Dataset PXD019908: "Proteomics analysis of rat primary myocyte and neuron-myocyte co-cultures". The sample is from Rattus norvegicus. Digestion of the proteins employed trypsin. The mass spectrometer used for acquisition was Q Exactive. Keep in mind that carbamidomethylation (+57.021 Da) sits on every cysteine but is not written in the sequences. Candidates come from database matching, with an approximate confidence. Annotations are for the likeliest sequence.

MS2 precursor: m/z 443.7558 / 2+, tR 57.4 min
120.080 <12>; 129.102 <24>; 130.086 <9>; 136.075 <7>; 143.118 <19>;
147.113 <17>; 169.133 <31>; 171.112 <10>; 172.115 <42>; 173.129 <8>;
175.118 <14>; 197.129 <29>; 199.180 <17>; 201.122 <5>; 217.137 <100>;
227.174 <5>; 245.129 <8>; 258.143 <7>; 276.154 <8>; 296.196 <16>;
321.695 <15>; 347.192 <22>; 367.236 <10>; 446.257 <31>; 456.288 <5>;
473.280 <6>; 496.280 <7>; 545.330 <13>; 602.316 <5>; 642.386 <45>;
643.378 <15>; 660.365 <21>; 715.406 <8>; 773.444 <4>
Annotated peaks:
| m/z | ion |
|---|---|
| 147.113 | y1 |
| 276.154 | y2 |
| 347.192 | y3 |
| 446.257 | y4 |
| 545.330 | y5 |
| 642.386 | y6 |
| 321.695 | y6^2 |
| 245.129 | b2 |
| 129.102 | y1-H2O |
| 130.086 | y1-NH3 |
| 258.143 | y2-H2O |
| 217.137 | a2 |
| 143.118 | internal-VA-CO |
| 169.133 | internal-PV-CO |
| 171.112 | internal-VA |
| 197.129 | internal-PV |
| 296.196 | internal-PVV |
| 367.236 | internal-PVVA |
| 496.280 | internal-PVVAE |
Peptide: MIPVVAEK - very strong
Chemical formula: C40H71N9O11S
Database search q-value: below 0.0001
Neutral mass: 885.497 Da
Residues whose order the peaks leave open: M1-I2